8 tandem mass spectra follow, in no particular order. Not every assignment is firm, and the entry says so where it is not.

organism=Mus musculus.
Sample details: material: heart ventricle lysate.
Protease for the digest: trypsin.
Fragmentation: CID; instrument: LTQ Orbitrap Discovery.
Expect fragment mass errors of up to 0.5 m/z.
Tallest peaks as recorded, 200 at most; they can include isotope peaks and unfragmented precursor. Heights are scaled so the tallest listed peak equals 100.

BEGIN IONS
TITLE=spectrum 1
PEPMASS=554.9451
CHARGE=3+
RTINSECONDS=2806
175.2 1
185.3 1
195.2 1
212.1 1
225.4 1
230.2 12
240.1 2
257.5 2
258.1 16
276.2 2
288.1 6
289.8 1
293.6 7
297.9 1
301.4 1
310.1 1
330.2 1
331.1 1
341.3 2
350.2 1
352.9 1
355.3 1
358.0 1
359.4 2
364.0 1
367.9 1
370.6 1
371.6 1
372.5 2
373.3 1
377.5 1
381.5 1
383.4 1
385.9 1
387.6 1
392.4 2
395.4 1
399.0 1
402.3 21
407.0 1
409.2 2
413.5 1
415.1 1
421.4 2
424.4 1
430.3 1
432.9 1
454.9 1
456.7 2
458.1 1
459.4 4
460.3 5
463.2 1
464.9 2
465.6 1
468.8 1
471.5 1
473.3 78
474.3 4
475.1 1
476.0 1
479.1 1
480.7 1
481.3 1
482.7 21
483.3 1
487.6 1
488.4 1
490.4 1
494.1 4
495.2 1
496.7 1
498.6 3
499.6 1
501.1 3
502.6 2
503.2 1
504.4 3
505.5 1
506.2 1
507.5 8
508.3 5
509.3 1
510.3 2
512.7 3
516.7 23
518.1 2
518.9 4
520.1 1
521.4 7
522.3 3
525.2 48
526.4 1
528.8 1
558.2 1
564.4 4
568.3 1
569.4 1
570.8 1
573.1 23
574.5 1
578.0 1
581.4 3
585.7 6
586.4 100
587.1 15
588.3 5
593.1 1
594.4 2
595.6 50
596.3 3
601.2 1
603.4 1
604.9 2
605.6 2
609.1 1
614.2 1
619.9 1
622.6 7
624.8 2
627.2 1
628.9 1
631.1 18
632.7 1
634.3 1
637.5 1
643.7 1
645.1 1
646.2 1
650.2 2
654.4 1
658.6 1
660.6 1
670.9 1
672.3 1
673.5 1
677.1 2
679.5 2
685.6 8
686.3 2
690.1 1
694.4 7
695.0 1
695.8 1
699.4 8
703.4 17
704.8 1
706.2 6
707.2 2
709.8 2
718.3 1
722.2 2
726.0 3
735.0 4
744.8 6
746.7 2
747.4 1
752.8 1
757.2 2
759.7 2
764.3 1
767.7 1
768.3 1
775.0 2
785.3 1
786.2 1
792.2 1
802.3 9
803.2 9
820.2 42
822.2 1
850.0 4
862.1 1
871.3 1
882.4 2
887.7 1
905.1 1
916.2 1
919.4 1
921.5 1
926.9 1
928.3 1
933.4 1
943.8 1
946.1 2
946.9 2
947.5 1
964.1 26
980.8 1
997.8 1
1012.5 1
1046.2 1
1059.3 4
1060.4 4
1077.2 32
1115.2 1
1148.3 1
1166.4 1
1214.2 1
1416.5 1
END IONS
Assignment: (+57.02)-SLNSEM(+15.99)DNILANLR (more likely than not)
Observed mass: 1661.813 Da
Assignments: 230.2 is a2; 258.1 is b2; 288.1 is y2; 402.3 is y3; 473.3 is y4; 474.3 is y4 M+1; 482.7 is b8(2+); 586.4 is y5; 587.1 is b10-H2O(2+); 588.3 is b5; 595.6 is b10(2+); 631.1 is b11(2+); 694.4 is y12-H2O(2+); 699.4 is y6; 703.4 is y12(2+); 744.8 is b13(2+); 1060.4 is b9-NH3

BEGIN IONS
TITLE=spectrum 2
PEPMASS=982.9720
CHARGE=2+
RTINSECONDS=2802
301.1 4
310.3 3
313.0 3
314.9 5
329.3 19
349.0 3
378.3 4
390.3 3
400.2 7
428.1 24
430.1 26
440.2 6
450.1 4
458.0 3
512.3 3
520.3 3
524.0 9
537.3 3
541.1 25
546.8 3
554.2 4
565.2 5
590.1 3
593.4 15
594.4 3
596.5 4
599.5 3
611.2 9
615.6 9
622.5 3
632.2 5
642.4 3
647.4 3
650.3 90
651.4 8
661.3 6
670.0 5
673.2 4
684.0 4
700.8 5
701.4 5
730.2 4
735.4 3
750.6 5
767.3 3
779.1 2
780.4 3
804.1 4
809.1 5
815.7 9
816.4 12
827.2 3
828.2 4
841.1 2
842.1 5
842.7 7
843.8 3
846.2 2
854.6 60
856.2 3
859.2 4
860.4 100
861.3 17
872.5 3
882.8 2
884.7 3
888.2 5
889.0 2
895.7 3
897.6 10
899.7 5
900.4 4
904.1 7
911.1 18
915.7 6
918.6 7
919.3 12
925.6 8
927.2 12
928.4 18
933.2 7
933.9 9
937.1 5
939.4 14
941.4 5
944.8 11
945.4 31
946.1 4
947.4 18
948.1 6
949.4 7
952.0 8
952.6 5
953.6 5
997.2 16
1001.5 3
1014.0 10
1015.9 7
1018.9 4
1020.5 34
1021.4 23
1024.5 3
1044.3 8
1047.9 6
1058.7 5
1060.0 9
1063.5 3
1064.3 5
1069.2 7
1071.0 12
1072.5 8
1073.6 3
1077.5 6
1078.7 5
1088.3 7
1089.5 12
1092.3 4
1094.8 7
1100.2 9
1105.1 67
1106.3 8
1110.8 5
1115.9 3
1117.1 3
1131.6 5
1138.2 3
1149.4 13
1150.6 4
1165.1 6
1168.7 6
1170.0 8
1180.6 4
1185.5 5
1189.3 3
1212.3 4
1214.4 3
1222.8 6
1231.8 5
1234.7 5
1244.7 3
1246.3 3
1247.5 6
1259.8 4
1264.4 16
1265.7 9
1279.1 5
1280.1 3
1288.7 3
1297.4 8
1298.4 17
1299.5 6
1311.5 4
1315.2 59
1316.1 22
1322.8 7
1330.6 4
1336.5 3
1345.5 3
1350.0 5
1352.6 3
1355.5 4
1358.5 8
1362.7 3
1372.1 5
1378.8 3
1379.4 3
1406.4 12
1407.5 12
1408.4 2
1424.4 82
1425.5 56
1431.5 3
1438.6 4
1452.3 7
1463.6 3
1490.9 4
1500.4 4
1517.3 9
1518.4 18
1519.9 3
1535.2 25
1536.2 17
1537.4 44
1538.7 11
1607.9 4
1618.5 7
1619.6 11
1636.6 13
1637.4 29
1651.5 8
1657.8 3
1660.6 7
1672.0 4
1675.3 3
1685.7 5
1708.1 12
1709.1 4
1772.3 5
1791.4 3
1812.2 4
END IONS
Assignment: (+57.02)-SLGLIC(+57.02)DEC(+57.02)PIGYTGPR (more likely than not)
Observed mass: 1963.929 Da
Assignments: 314.9 is b3; 329.3 is y3; 400.2 is a4; 428.1 is b4; 430.1 is y4; 541.1 is b5; 593.4 is y5; 594.4 is y5 M+1; 650.3 is y6; 651.4 is y6 M+1; 673.2 is a6; 701.4 is b6; 816.4 is b7; 854.6 is y15(2+); 860.4 is y8; 861.3 is y8 M+1; 911.1 is y16(2+); 927.2 is b8-H2O; 945.4 is b8; 1020.5 is y9; 1021.4 is y9 M+1; 1105.1 is b9; 1106.3 is b9 M+1; 1149.4 is y10; 1264.4 is y11; 1297.4 is b11-H2O; 1315.2 is b11; 1316.1 is b11 M+1; 1406.4 is y12-H2O; 1407.5 is y12-NH3; 1408.4 is y12-NH3 M+1; 1424.4 is y12; 1425.5 is y12 M+1; 1537.4 is y13; 1636.6 is b14

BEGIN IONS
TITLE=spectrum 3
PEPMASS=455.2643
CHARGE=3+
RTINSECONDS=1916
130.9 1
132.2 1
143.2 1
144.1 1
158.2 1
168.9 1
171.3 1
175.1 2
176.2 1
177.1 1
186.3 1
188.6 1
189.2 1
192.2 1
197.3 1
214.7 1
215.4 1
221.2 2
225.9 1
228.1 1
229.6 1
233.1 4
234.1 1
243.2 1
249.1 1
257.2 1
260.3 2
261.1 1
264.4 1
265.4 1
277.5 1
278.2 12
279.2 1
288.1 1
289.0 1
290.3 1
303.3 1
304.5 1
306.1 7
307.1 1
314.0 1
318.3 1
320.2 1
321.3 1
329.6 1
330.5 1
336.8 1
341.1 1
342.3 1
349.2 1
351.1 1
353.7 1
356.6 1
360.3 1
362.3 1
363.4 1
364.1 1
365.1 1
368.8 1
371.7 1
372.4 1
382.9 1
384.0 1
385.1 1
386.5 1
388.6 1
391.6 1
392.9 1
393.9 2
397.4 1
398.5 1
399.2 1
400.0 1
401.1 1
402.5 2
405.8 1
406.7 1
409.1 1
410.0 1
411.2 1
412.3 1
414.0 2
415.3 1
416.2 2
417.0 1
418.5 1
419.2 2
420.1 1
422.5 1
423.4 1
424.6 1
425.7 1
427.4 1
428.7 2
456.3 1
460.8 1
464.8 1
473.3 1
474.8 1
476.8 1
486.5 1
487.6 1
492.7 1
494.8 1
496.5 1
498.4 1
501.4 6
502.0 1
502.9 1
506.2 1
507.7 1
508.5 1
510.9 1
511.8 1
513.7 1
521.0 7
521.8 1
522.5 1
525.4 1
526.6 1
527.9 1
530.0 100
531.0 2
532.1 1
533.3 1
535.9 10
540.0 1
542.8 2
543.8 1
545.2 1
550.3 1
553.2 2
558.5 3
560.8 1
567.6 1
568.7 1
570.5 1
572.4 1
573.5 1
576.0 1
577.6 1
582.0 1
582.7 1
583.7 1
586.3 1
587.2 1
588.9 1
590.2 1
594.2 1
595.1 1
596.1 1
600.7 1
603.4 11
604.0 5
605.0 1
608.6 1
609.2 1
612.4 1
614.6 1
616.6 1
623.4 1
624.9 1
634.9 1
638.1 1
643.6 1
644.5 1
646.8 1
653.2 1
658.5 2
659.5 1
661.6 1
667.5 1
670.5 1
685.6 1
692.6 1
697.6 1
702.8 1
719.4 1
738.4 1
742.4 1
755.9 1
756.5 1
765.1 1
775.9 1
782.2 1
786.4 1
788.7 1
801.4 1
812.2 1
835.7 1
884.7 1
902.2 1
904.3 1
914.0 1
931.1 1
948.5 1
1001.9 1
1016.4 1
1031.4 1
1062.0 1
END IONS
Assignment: (+57.02)-TFGGGTKLEIKR (more likely than not); alternatively (+57.02)-TFGGGTKLELKR (less likely)
These differ only by I and L, which have the same mass.
Observed mass: 1362.771 Da
Assignments (top candidate): 175.1 is y1; 278.2 is a2; 306.1 is b2; 501.4 is y9(2+); 521.0 is y10-H2O(2+); 530.0 is y10(2+); 603.4 is y11(2+); 658.5 is y5; 659.5 is y5 M+1

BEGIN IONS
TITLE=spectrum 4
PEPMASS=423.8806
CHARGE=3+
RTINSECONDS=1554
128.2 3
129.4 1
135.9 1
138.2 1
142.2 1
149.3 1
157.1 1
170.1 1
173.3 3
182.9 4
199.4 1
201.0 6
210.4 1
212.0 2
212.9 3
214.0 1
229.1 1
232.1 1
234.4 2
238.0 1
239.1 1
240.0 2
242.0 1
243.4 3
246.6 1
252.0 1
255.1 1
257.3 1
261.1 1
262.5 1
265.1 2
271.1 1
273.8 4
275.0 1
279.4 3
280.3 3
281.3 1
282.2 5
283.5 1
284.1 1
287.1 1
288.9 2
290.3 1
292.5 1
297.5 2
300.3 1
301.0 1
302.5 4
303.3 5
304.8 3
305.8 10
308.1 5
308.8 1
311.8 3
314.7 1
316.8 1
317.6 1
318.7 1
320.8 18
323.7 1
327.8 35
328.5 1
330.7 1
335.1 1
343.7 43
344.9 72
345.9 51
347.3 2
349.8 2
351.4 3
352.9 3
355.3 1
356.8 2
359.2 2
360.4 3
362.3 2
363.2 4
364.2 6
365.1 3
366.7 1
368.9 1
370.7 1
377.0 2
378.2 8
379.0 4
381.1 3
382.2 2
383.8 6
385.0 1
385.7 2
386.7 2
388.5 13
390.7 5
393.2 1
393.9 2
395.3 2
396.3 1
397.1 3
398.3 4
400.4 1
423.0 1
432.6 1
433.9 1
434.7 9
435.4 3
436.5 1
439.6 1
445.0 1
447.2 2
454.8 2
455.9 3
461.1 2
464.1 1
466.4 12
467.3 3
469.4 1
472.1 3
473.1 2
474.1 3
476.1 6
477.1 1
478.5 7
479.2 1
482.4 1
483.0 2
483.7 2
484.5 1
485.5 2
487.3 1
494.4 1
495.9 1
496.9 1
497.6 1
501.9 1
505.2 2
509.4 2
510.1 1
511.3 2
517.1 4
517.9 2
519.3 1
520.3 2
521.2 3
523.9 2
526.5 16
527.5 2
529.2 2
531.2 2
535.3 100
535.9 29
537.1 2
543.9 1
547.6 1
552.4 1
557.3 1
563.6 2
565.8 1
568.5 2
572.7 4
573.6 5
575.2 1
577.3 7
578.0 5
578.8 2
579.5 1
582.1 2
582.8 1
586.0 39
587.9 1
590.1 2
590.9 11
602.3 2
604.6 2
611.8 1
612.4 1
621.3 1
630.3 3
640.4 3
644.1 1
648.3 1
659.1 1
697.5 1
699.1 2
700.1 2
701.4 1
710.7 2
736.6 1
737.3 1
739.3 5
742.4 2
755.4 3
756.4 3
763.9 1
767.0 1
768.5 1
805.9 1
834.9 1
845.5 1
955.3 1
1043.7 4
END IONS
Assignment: VTNSLDSSPH(+57.02)R (more likely than not)
Observed mass: 1268.620 Da
Assignments: 201.0 is b2; 320.8 is y5(2+); 378.2 is y6(2+); 434.7 is y7(2+); 466.4 is y3; 467.3 is y3 M+1; 526.5 is y9-H2O(2+); 535.3 is y9(2+); 586.0 is y10(2+); 630.3 is b6; 640.4 is y5; 755.4 is y6

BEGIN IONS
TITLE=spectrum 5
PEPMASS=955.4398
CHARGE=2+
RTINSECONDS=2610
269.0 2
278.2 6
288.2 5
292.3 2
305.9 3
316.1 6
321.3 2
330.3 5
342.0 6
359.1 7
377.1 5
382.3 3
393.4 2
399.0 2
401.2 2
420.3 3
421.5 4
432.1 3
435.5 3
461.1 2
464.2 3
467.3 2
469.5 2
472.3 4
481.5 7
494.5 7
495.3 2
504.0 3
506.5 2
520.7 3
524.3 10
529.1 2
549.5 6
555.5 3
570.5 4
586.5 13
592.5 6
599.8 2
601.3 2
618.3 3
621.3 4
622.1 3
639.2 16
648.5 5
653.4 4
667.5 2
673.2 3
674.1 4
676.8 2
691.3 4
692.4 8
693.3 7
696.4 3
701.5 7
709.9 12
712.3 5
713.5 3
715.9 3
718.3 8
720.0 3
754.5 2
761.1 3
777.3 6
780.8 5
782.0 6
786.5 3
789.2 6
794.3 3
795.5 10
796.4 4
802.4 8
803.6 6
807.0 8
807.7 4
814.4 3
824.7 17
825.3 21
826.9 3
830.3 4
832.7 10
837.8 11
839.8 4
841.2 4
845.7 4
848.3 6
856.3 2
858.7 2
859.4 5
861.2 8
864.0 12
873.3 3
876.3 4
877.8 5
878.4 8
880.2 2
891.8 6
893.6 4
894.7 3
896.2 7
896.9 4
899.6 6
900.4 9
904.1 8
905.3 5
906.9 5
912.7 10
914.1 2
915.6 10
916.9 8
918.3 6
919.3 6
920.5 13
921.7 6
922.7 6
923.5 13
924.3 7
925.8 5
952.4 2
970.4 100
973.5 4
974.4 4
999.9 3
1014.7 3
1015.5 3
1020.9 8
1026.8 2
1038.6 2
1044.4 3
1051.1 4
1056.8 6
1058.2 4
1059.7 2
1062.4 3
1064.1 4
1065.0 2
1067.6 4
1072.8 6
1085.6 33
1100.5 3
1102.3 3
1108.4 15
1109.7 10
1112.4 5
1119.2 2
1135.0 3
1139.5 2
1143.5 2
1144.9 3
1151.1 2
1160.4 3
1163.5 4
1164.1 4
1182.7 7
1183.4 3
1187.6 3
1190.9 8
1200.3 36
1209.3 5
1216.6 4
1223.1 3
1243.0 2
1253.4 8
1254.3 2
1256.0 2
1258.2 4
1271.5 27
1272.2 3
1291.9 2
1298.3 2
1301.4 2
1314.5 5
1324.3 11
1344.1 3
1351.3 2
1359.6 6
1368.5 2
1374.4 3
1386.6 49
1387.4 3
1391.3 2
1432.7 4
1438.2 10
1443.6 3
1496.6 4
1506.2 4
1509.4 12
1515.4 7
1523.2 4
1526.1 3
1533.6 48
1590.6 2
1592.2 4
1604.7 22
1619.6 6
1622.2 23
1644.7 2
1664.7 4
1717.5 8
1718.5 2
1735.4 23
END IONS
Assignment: (+57.02)-M(+15.99)TAFDADDPATDNALLR (more likely than not)
Observed mass: 1908.865 Da
Assignments: 305.9 is b2; 377.1 is b3; 401.2 is y3; 472.3 is y4; 524.3 is b4; 586.5 is y5; 639.2 is b5; 709.9 is b6; 802.4 is y7; 825.3 is b7; 873.3 is y8; 952.4 is y9-H2O; 970.4 is y9; 1085.6 is y10; 1108.4 is b10; 1200.3 is y11; 1209.3 is b11; 1253.4 is y12-H2O; 1254.3 is y12-H2O M+1; 1271.5 is y12; 1324.3 is b12; 1386.6 is y13; 1387.4 is y13 M+1; 1438.2 is b13; 1509.4 is b14; 1533.6 is y14; 1604.7 is y15; 1735.4 is b16

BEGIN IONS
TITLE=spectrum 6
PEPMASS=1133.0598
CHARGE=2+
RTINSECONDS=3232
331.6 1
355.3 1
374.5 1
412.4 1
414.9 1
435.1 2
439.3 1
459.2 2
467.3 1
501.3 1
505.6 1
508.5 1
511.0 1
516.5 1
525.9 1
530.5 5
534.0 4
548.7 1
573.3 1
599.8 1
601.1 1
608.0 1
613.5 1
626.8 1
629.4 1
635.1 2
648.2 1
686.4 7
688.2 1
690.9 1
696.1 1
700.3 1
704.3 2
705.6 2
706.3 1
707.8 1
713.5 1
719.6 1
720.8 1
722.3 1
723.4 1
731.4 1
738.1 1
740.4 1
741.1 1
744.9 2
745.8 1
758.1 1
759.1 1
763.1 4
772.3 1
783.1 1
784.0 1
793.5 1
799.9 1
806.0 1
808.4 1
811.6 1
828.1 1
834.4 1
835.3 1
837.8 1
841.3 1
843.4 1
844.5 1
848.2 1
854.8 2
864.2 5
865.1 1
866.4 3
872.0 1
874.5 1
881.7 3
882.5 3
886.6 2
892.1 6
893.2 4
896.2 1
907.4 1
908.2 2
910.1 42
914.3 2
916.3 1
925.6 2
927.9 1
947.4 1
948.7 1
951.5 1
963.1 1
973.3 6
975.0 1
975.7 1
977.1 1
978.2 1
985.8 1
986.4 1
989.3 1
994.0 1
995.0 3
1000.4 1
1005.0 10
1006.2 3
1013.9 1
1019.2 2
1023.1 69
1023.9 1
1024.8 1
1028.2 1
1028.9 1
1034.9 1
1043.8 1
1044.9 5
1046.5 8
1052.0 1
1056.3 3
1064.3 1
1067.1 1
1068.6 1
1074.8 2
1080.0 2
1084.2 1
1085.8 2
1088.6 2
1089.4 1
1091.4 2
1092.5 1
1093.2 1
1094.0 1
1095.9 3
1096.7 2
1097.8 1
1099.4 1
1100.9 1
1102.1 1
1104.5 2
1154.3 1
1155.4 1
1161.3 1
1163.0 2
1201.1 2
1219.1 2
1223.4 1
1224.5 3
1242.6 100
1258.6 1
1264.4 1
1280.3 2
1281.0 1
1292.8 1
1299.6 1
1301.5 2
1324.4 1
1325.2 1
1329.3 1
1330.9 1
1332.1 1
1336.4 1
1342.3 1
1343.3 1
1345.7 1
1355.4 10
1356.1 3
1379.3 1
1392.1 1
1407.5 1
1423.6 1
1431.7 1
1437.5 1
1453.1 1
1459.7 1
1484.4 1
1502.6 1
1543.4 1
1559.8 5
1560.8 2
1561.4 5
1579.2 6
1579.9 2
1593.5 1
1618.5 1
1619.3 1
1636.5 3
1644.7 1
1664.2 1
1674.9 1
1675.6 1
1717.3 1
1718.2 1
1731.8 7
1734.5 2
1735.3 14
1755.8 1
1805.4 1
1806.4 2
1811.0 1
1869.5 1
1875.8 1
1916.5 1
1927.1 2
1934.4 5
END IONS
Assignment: (+57.02)-DFDVGDGFIPVC(+57.02)SLGVAQVGR (more likely than not)
Observed mass: 2264.105 Da
Assignments: 435.1 is b3; 534.0 is b4; 686.4 is y7; 763.1 is b7; 866.4 is y17(2+); 892.1 is b8-H2O; 893.2 is b8-H2O M+1; 910.1 is b8; 973.3 is y19(2+); 1005.0 is b9-H2O; 1006.2 is b9-H2O M+1; 1023.1 is b9; 1046.5 is y10; 1224.5 is y12-H2O; 1242.6 is y12; 1355.4 is y13; 1559.8 is y15; 1560.8 is y15 M+1; 1561.4 is b14-H2O; 1636.5 is b15; 1731.8 is y17; 1735.3 is b16

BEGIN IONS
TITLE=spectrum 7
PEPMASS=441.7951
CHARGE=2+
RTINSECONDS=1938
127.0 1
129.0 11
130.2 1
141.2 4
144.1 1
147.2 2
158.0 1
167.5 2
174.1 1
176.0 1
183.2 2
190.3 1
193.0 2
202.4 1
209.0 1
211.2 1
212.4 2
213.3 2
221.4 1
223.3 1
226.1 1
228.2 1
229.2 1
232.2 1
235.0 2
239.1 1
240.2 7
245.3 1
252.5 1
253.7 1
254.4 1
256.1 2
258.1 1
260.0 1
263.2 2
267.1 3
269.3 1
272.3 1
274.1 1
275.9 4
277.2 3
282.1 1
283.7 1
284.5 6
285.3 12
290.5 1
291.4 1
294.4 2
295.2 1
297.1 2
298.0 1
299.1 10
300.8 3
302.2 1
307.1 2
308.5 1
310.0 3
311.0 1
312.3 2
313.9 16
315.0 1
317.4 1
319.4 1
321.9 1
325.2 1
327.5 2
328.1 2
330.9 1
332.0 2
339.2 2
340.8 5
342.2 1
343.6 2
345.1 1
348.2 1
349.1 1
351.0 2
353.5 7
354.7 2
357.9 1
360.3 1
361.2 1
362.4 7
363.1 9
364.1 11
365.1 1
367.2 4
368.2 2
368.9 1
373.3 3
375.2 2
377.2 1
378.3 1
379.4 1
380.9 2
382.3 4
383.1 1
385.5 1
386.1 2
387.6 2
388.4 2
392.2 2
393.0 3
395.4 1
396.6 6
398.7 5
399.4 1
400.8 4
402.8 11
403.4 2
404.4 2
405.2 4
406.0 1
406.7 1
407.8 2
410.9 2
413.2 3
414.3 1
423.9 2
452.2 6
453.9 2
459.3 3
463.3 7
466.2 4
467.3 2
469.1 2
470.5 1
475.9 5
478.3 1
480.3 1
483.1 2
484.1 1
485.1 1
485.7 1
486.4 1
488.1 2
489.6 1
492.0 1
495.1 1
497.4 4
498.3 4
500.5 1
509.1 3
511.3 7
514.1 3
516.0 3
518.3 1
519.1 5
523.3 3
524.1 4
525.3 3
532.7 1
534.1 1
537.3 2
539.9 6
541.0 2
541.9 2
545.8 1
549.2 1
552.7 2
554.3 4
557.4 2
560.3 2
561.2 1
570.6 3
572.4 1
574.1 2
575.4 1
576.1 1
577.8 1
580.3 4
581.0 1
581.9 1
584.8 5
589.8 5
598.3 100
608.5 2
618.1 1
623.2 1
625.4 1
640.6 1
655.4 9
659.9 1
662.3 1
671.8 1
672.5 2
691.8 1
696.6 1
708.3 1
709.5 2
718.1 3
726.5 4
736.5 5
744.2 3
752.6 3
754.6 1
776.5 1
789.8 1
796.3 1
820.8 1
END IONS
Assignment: (+57.02)-VKPQLLK (less likely)
Observed mass: 881.576 Da
Assignments: 129.0 is a1 or y1-H2O; 285.3 is b2; 364.1 is b3-H2O or y6(2+); 373.3 is y3; 382.3 is b3; 598.3 is y5; 726.5 is y6; 736.5 is b6

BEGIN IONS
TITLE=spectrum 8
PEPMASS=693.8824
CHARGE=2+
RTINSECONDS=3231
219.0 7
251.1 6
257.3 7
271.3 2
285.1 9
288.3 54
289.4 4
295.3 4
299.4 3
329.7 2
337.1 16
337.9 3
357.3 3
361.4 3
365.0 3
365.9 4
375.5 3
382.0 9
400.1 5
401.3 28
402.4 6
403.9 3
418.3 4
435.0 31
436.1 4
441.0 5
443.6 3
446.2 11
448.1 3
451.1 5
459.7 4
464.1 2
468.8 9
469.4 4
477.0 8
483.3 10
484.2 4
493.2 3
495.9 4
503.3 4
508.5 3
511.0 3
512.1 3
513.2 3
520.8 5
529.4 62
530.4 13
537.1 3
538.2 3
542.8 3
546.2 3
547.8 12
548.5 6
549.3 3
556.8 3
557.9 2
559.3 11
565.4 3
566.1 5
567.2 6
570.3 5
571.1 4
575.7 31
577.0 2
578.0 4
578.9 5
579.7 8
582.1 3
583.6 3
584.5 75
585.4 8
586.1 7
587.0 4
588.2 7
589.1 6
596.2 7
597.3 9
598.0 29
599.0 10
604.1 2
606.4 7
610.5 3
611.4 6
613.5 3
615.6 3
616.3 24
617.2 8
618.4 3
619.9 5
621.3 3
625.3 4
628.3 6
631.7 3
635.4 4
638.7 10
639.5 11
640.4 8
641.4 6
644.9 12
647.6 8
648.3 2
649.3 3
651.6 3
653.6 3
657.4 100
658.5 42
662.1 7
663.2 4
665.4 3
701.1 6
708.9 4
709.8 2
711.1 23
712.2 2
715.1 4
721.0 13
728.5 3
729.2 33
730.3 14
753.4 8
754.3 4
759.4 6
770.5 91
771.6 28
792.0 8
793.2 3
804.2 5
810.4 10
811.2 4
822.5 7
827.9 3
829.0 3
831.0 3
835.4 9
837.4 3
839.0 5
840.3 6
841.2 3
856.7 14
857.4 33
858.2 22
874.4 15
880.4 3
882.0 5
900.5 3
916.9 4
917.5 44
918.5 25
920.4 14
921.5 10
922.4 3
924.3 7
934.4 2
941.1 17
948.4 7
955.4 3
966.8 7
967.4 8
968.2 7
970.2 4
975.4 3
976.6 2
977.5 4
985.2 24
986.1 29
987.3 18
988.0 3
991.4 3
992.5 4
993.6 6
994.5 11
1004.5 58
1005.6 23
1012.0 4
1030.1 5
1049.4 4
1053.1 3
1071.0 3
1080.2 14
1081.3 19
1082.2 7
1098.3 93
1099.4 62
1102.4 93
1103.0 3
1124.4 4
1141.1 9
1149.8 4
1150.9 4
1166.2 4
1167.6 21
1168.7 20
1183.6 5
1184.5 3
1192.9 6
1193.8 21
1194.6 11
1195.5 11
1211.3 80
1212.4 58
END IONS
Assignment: FAYSFLQQLIR selected as M+1 (highly likely)
Observed mass: 1385.750 Da (M+1 peak)
Assignments: 288.3 is y2; 382.0 is b3; 401.3 is y3; 402.4 is y3 M+1; 451.1 is b4-H2O; 529.4 is y4; 530.4 is y4 M+1; 584.5 is y9(2+); 616.3 is b5; 617.2 is b5 M+1; 657.4 is y5; 658.5 is y5 M+1; 729.2 is b6; 730.3 is b6 M+1; 770.5 is y6; 771.6 is y6 M+1; 857.4 is b7; 858.2 is b7 M+1; 917.5 is y7; 918.5 is y7 M+1; 1004.5 is y8; 1005.6 is y8 M+1; 1167.6 is y9; 1194.6 is b10-NH3